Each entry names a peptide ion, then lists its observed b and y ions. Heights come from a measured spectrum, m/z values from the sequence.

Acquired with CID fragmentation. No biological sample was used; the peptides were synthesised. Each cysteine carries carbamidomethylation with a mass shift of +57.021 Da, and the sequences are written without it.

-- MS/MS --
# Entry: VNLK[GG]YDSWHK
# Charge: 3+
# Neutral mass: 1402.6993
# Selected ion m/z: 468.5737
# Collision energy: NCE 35
#m/z (Th)	Relative (%)	label
147.11	1	y1
214.12	18	b2
279.15	16	y4^2+
284.17	2	y2
285.17	3	b4^2+
327.20	5	b3
336.66	4	y5^2+
418.19	13	y6^2+
424.22	3	b6^2+
539.26	30	y7^2+
557.28	11	y4
569.34	4	b4
595.80	100	y8^2+
629.30	4	b9^2+
652.82	58	y9^2+
672.31	7	y5
732.40	1	b5
835.37	8	y6
847.43	2	b6

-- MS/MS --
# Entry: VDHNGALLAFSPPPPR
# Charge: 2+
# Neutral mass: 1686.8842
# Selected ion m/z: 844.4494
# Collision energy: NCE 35
#m/z (Th)	Relative (%)	label
272.17	1	y2
352.16	5	b3
369.22	6	y3
466.20	16	b4
491.28	2	y9^2+
519.77	2	b10^2+
523.23	3	b5
563.33	100	y5
583.34	2	y11^2+
594.26	14	b6
611.81	1	b12^2+
650.36	46	y6
660.34	1	b13^2+
707.35	23	b7
708.87	9	b14^2+
737.40	61	y14^2+
757.39	2	b15^2+
794.92	4	y15^2+
797.43	39	y7
820.43	42	b8
868.47	48	y8
891.47	31	b9
981.55	39	y9
1038.54	30	b10
1094.64	29	y10
1125.57	58	b11
1165.67	5	y11
1222.69	19	y12
1319.67	5	b13
1336.74	14	y13
1416.73	1	b14
1513.78	2	b15

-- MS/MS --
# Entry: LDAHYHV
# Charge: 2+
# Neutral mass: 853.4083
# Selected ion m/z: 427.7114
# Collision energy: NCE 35
#m/z (Th)	Relative (%)	label
229.12	22	b2
255.15	9	y2
278.14	8	y4^2+
300.16	3	b3
313.66	100	y5^2+
369.17	59	b6^2+
371.17	34	y6^2+
418.21	69	y3
437.21	5	b4
555.27	15	y4
600.28	2	b5
626.30	36	y5
737.34	17	b6
741.33	14	y6

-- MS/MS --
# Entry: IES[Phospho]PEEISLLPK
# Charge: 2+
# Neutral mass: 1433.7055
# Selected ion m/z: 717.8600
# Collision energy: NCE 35
#m/z (Th)	Relative (%)	label
243.13	34	b2
244.17	50	y2
335.73	3	y6^2+
357.25	35	y3
400.25	3	y7^2+
410.13	30	b3
464.77	11	y8^2+
470.33	25	y4
507.19	4	b4
513.30	22	y9^2+
557.37	80	y5
596.80	19	y10^2+
636.23	35	b5
661.32	100	y11^2+
670.45	71	y6
765.27	16	b6
799.49	34	y7
878.35	13	b7
928.53	9	y8
965.39	6	b8
1025.59	65	y9
1078.47	14	b9
1191.55	36	b10
1192.59	65	y10
1288.61	6	b11
1321.63	1	y11